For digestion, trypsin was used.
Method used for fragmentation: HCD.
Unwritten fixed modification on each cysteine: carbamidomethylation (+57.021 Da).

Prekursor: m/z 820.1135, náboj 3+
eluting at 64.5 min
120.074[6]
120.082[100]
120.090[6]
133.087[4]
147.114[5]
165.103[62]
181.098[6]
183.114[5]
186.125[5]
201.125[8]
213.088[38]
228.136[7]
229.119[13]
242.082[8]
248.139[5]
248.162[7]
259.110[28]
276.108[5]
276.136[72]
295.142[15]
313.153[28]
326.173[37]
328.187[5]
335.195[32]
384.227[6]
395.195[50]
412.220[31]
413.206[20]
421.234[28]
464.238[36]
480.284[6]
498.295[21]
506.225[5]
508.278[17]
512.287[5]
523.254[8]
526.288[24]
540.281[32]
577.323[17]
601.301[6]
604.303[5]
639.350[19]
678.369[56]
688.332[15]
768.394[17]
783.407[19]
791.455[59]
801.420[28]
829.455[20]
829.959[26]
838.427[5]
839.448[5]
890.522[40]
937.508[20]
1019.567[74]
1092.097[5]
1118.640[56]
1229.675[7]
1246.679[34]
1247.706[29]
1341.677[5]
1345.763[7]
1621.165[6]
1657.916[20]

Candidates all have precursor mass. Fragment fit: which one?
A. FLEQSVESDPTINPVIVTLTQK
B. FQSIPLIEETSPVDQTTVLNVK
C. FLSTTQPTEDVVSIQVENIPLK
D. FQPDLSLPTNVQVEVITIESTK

FQPDLSLPTNVQVEVITIESTK, choice D.

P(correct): 99%
Peaks accounted for: 147.114 (y1), 248.162 (y2), 335.195 (y3), 464.238 (y4), 577.323 (y5), 678.369 (y6), 791.455 (y7), 890.522 (y8), 1019.567 (y9), 1118.640 (y10), 1345.763 (y12), 1657.916 (y15), 829.455 (y15^2), 1092.097 (y20^2), 276.136 (b2), 601.301 (b5), 688.332 (b6), 801.420 (b7), 1229.675 (y11-NH3), 259.110 (b2-NH3), 783.407 (b7-H2O), 248.139 (a2), 183.114 (internal LS-H2O), 201.125 (internal LS), 213.088 (internal PD), 228.136 (internal VQ), 229.119 (internal DL), 295.142 (internal PTN-H2O), 313.153 (internal PTN), 326.173 (internal PDL), 328.187 (internal VEV), 412.220 (internal PTNV), 413.206 (internal PDLS), 526.288 (internal PDLSL), 540.281 (internal PTNVQ), 639.350 (internal PTNVQV), 120.082 (imm(F)), 829.959 (y15^2 iso1)